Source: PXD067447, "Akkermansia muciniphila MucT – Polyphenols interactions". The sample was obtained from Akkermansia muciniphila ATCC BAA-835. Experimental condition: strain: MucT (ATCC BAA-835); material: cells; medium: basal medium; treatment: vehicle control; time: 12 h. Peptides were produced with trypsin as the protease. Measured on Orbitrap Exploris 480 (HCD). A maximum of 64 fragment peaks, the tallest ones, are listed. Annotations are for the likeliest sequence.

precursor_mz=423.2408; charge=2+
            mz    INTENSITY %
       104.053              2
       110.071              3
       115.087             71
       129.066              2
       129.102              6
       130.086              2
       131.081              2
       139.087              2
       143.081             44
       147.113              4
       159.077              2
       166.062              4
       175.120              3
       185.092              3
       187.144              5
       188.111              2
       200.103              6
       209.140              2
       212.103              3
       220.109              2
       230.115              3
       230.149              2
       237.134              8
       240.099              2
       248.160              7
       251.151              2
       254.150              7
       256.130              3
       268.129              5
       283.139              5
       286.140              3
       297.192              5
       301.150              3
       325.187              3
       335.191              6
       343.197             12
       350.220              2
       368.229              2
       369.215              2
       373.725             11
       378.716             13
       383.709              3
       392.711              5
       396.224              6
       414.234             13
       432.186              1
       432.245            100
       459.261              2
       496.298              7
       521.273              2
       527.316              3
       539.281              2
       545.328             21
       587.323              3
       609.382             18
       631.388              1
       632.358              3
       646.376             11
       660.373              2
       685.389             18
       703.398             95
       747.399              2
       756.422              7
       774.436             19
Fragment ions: 147.113 is y1, 248.160 is y2, 335.191 is y3, 432.245 is y4, 545.328 is y5, 646.376 is y6, 703.398 is y7, 774.436 is y8, 143.081 is b2, 200.103 is b3, 301.150 is b4, 414.234 is b5, 129.102 is y1-H2O, 130.086 is y1-NH3, 230.149 is y2-H2O, 527.316 is y5-H2O, 685.389 is y7-H2O, 343.197 is y7-H2O++, 756.422 is y8-H2O, 378.716 is y8-H2O++, 283.139 is b4-H2O, 396.224 is b5-H2O, 115.087 is a2, 129.066 is int(AG), 131.081 is int(GT-CO), 159.077 is int(GT), 185.092 is int(PS), 212.103 is int(AGT-H2O), 230.115 is int(AGT), 268.129 is int(PST-H2O), 286.140 is int(PST), 369.215 is int(GTLP)
Candidate peptides: {"AAGTLPSTK": "firm, 99%"}
Mods: none
Chemical formula: C36H64N10O13
Mass error: +1.9 ppm
Backbone bonds with an ion: 8 of 8
Organism: Akkermansia muciniphila
Measured neutral mass: 844.467 Da
Order not fixed by the main ion series: none